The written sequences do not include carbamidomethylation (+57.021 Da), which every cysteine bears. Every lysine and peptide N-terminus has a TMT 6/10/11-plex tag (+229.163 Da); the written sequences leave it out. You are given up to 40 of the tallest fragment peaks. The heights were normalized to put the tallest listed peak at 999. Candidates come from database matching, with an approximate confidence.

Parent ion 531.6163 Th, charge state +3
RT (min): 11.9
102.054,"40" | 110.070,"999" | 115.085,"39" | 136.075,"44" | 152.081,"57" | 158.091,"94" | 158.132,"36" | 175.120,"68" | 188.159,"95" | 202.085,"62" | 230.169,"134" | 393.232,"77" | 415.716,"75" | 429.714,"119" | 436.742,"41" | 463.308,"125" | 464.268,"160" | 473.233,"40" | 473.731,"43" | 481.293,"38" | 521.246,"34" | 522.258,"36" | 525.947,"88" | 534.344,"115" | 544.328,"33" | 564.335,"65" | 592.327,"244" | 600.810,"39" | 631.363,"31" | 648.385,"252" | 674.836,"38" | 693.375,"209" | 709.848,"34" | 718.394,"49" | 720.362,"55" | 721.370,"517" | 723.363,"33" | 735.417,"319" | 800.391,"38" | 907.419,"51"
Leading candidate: YAQEHSNASK (prob. 99%)
Mods: only the fixed ones; Molecular formula: C63[13C]8H111N17[15N]2O22; Calculated mass: 1591.8360 Da; Explained intensity: 81%; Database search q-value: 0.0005; Order not shown by the fragments: S9-K10
Fragment ions: 102.054 -> imm E | 110.070 -> imm H | 136.075 -> imm Y | 230.169 -> cleaved tag | 393.232 -> b1 | 429.714 -> b5²⁺ | 436.742 -> y6²⁺ | 463.308 -> y2 | 464.268 -> b2 | 473.233 -> b6²⁺ | 473.731 -> b6²⁺+i | 521.246 -> b7-H2O²⁺ | 525.947 -> parent-NH3³⁺ | 534.344 -> y3 | 564.335 -> a3 | 592.327 -> b3 | 600.810 -> y9²⁺ | 631.363 -> y4-NH3 | 648.385 -> y4 | 693.375 -> a4 | 718.394 -> y5-NH3 | 721.370 -> b4 | 735.417 -> y5

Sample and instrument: Sample conditions: organism: Haematococcus pluvialis; material: extracellular vesicles from culture medium; treatment: high light (350 µmol/m2/s) and sodium acetate (45 mM) stress; extract: exosome protein extraction kit, tryptic peptides; method: TMT labelling, HPLC fractionation, LC-MS/MS. Cleavage enzyme: trypsin.